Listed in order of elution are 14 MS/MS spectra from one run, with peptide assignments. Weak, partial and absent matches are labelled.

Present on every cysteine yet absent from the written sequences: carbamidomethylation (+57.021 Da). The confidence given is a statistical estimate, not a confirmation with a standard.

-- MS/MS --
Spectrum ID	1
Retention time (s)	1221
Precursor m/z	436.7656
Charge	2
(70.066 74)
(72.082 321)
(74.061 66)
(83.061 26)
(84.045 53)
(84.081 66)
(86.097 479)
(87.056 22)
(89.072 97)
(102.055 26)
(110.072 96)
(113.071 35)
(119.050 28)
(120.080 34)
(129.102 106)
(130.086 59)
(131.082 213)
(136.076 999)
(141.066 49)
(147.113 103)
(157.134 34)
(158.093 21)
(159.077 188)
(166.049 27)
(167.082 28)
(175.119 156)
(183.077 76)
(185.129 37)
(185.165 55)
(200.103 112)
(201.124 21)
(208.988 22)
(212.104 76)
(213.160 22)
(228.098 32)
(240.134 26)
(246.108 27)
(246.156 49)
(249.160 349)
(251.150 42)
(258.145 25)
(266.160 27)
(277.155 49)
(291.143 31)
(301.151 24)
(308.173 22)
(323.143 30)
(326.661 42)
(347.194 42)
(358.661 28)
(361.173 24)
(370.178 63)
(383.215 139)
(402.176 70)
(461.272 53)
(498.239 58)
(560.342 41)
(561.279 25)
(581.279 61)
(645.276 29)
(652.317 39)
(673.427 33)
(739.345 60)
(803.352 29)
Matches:
* AQIVSNLK (65%)
Peak labels: 147.11 = y1 +K, 461.27 = y4 +SNL, 560.34 = y5 +V, 673.43 = y6 +I, 200.10 = b2 +AQ, 129.10 = y1-18, 130.09 = y1-17, 183.08 = b2-17, 301.15 = internal VSN, 72.08 = imm. V, 84.05 = imm. Q-17, 84.08 = imm. K-17, 86.10 = imm. L/I, 87.06 = imm. N
Looks chimeric with: YLASASAM(+15.99)DHAR [z=3] - 175.12 = y1, 246.16 = y2, 277.16 = b2, 383.22 = y3, 498.24 = y4, 645.28 = y5, 803.35 = y7

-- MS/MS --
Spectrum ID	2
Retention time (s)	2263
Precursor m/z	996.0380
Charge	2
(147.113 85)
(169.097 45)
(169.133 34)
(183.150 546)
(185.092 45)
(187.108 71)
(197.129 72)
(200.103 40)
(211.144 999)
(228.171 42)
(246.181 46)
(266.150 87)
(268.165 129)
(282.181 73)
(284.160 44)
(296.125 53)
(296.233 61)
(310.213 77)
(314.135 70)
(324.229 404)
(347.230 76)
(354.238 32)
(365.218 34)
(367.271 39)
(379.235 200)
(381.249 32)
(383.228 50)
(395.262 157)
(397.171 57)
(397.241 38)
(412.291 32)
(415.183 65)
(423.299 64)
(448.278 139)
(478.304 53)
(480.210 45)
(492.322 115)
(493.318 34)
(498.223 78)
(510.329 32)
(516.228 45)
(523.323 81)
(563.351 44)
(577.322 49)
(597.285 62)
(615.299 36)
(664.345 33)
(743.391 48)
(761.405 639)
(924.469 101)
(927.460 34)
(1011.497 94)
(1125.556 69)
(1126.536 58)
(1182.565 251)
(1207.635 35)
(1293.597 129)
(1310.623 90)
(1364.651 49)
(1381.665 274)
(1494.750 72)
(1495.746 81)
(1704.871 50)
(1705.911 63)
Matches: unassigned

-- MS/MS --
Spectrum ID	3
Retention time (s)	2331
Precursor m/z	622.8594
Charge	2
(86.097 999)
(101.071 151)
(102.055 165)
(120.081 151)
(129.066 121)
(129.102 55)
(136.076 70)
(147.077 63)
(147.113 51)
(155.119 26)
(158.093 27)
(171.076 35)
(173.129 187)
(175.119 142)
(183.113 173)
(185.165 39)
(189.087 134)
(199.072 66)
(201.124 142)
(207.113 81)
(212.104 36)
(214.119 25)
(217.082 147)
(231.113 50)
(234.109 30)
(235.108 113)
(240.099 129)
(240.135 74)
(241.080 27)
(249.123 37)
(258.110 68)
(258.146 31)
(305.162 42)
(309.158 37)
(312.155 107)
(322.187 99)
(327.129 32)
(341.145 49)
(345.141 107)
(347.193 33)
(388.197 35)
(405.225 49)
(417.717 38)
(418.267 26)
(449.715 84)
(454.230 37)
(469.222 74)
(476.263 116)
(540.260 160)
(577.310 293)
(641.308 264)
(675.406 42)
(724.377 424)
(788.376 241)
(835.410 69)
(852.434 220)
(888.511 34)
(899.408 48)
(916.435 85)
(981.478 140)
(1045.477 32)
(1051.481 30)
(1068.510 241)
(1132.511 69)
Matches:
* GSIVNVGSITGLK (70%)
Peak labels: 147.11 = y1 +K, 418.27 = y4 +TGL, 675.41 = y7 +GSI, 888.51 = y9 +NV, 258.15 = b3 +GSI, 129.10 = y1-18, 240.14 = b3-18, 454.23 = b5-17, 86.10 = imm. L/I

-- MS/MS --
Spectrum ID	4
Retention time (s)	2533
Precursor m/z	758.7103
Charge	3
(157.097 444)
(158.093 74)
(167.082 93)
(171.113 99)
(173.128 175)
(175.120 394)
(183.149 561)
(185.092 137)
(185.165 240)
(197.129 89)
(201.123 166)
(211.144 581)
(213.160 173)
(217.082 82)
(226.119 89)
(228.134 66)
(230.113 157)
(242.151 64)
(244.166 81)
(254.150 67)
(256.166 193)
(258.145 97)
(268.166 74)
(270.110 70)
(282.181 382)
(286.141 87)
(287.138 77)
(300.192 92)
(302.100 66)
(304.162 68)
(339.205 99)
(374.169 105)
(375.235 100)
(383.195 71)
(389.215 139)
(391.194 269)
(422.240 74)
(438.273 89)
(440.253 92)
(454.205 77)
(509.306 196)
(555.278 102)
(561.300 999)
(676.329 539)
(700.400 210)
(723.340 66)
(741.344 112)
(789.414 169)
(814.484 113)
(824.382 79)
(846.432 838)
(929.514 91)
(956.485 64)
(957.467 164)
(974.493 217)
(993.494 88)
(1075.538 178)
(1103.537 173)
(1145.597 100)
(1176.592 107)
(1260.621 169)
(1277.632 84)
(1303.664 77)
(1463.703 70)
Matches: unidentified

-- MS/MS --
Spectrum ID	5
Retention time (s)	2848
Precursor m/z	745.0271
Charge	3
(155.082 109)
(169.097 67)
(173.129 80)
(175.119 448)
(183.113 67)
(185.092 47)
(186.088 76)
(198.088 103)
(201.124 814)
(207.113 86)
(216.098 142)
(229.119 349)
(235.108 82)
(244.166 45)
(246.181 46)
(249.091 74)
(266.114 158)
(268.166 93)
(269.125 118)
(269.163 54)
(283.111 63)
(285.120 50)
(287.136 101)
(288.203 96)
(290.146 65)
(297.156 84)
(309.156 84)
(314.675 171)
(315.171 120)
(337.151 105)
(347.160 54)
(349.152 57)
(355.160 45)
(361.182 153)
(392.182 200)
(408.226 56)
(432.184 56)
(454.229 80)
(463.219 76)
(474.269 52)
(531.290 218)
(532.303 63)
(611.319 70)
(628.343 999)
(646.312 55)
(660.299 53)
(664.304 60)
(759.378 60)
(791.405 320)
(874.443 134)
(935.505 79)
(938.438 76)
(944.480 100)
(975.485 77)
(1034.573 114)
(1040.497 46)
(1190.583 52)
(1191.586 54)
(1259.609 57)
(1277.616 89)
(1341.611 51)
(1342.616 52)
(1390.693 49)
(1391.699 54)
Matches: no reliable match

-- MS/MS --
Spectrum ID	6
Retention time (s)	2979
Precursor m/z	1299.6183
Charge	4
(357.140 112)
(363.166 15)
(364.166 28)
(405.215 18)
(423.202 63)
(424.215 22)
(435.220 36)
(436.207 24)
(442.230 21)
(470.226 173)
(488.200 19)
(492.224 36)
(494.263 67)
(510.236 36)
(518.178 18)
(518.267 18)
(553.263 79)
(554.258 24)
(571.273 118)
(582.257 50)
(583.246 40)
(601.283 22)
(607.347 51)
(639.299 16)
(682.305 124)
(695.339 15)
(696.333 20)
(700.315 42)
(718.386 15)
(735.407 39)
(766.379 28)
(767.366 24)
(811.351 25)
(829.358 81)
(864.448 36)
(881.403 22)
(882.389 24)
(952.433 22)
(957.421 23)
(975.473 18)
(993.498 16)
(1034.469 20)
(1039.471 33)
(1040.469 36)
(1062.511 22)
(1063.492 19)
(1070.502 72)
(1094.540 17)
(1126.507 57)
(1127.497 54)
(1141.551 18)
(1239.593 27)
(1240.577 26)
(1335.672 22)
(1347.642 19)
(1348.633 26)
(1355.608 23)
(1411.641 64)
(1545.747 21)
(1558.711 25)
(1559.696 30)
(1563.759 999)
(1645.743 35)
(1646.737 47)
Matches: no reliable match

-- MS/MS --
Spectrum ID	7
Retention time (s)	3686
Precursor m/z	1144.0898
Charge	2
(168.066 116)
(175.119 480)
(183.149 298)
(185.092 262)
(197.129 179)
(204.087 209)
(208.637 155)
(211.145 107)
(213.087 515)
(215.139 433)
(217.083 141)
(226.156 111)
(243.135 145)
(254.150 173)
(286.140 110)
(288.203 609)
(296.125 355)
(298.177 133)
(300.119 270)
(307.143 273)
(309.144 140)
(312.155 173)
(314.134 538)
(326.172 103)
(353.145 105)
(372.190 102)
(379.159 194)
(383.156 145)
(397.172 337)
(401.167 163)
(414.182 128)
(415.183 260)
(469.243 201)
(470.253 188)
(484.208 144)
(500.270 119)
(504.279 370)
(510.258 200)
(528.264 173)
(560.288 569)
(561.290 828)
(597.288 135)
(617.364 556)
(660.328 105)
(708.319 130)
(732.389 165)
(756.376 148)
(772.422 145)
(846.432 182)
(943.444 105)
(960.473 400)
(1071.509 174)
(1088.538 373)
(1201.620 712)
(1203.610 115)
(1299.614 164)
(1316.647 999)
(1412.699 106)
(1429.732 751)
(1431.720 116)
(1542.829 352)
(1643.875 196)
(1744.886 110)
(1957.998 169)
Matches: unknown
Some peaks fit a peptide that may have been co-isolated: EISPDTTLLDLQNNDISELR [z=2] - 175.12 = y1, 243.14 = b2, 288.20 = y2, 504.28 = y4, 617.36 = y5, 732.39 = y6, 846.43 = y7, 960.47 = y8, 1088.54 = y9, 1201.62 = y10, 1316.65 = y11, 1429.73 = y12

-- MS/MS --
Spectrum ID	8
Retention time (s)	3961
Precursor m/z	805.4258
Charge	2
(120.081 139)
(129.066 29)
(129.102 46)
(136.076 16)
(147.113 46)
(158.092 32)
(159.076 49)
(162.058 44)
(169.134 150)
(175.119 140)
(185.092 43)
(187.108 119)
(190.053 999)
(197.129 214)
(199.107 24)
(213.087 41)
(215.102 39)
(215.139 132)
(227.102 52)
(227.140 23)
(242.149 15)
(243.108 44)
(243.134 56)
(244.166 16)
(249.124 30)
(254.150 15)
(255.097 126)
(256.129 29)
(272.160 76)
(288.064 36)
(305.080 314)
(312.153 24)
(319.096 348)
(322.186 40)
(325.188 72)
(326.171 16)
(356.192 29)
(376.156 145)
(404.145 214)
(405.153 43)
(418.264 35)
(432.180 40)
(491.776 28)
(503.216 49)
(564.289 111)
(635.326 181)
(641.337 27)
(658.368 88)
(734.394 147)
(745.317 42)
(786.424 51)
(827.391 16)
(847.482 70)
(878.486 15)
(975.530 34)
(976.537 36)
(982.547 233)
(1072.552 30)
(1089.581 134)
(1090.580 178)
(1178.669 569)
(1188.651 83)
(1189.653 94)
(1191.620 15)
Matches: not identified

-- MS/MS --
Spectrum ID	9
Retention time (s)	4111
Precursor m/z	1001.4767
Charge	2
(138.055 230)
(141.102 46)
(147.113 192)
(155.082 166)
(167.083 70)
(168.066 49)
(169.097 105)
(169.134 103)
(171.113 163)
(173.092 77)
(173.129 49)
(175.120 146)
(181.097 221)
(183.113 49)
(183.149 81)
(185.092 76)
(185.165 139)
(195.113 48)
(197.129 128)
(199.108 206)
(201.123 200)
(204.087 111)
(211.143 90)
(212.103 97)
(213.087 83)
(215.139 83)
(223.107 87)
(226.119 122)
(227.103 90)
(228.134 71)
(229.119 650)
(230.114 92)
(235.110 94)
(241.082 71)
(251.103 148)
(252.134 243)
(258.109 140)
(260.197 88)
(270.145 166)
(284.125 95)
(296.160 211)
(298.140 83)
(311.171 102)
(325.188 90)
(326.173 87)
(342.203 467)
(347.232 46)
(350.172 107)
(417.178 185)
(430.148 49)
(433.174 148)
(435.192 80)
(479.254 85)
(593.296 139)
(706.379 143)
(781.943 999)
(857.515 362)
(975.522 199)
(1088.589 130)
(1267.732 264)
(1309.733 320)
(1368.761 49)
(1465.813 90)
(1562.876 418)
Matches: unidentified

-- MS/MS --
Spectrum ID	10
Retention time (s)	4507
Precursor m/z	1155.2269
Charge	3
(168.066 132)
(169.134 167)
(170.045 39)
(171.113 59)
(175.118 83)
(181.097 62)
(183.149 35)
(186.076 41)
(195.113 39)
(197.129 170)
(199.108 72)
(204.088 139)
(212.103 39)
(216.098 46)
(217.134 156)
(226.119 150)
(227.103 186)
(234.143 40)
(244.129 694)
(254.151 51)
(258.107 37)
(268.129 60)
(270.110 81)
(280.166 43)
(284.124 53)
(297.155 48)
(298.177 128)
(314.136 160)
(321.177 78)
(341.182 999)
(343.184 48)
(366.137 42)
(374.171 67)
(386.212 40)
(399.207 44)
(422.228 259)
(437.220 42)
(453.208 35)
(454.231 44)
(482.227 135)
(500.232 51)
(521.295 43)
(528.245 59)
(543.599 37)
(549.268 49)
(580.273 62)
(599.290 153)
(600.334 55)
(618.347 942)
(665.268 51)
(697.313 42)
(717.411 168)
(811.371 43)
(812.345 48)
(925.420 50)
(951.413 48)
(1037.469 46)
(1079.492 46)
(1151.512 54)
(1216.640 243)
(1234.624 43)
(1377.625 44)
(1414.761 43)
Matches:
* FPTSTYDLPEPEGPGPFEASQPTDSVVPVTSSK (90%)
Monoisotopic mass: 3462.6355 Da
Backbone bonds with an ion: 12 of 32
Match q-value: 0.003
Source protein: Microtubule associated protein 1A (MAP1A, A0ABI7Z5R3)
Peak labels: 234.14 = y2 +SK, 321.18 = y3 +S, 422.23 = y4 +T, 521.30 = y5 +V, 618.35 = y6 +P, 717.41 = y7 +V, 1216.64 = y12, 697.31 = b6, 812.35 = b7 +D, 925.42 = b8 +L, 1151.51 = b10 +PE, 1377.63 = b12 +PE, 600.33 = y6-18, 217.13 = a2, 212.10 = internal GPG, 280.17 = internal PVT-18, 284.12 = internal PEG, 298.18 = internal PVT, 314.14 = internal PTD, 374.17 = internal PFE, 500.23 = internal PTDSV, 528.25 = internal PGPFE

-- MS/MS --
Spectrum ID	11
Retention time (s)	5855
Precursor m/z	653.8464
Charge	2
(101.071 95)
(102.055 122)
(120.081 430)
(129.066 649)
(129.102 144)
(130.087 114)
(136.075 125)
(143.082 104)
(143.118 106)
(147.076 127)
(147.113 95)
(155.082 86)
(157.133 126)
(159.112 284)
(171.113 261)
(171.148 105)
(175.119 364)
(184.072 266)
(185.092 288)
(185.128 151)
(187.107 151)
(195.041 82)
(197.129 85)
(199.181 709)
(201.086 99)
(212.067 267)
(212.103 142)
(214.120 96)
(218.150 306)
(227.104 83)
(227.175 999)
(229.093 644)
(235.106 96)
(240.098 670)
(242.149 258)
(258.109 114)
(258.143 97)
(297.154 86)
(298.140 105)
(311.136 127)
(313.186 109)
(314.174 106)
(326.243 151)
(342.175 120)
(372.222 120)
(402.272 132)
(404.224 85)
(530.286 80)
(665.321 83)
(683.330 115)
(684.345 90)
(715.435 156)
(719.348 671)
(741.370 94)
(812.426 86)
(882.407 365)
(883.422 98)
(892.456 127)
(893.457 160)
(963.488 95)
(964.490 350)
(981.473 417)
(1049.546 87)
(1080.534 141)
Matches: no confident match

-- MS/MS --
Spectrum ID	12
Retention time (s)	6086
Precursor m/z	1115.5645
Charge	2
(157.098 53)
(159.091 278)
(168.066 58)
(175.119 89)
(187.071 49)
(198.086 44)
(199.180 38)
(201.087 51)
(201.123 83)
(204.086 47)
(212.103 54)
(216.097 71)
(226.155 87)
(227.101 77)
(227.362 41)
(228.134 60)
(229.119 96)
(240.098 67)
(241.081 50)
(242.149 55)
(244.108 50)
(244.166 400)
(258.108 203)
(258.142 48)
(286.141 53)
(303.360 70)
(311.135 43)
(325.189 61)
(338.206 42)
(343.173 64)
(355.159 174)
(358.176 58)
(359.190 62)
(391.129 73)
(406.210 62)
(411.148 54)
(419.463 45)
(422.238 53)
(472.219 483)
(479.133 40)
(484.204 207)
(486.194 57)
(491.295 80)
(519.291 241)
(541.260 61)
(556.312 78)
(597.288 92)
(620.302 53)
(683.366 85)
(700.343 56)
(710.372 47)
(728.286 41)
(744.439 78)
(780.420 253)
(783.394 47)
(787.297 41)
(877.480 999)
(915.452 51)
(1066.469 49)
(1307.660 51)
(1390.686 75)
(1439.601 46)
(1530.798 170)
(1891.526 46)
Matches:
* DIWGVEPSDLQIPPPNLPKD (70%)
Peak labels: 359.19 = y3 +PKD, 683.37 = y6 +PNL, 780.42 = y7 +P, 877.48 = y8 +P, 1530.80 = y14, 229.12 = b2 +DI, 472.22 = b4 +WG, 700.34 = b6 +VE, 201.12 = a2, 286.14 = internal GVE, 325.19 = internal PNL, 343.17 = internal WGV, 406.21 = internal PPPN, 422.24 = internal PPNL, 519.29 = internal PPPNL, 541.26 = internal PSDLQ, 159.09 = imm. W

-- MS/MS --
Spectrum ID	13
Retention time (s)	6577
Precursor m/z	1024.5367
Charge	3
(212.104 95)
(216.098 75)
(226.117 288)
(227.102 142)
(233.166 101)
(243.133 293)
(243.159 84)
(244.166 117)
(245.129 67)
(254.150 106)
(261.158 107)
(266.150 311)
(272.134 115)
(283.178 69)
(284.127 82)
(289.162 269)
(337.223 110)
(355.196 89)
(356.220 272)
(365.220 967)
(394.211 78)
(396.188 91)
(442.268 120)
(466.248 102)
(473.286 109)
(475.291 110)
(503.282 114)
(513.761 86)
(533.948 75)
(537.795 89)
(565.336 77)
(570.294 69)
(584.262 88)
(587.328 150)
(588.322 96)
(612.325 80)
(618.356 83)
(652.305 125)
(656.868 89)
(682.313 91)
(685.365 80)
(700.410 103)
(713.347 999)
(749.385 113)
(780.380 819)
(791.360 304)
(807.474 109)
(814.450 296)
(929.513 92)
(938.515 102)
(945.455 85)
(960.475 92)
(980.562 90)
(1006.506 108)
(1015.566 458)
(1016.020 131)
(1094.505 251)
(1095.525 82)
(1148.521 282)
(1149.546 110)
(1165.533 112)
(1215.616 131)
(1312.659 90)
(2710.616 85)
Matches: unknown

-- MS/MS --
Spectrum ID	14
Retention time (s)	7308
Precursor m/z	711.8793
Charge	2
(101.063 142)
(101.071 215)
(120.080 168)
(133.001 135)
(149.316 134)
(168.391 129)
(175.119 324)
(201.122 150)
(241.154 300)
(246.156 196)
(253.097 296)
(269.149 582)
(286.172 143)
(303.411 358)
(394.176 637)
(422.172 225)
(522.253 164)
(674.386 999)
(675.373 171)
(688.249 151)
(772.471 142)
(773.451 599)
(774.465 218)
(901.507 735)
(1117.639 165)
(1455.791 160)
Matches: none found

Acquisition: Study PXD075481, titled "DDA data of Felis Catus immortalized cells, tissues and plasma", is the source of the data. Sample: Felis catus. Resource study building a PeptideAtlas of the domestic cat proteome from immortalized feline cell lines, several tissues and serum using DDA proteomics. Tissues come from a single healthy cat, acquired as technical replicate runs; the aim is identification coverage, not comparison between groups. Conditions of this sample: material: brain tissue; health: healthy. The sample was digested using trypsin. MS2 spectra: HCD, acquired on Q Exactive HF.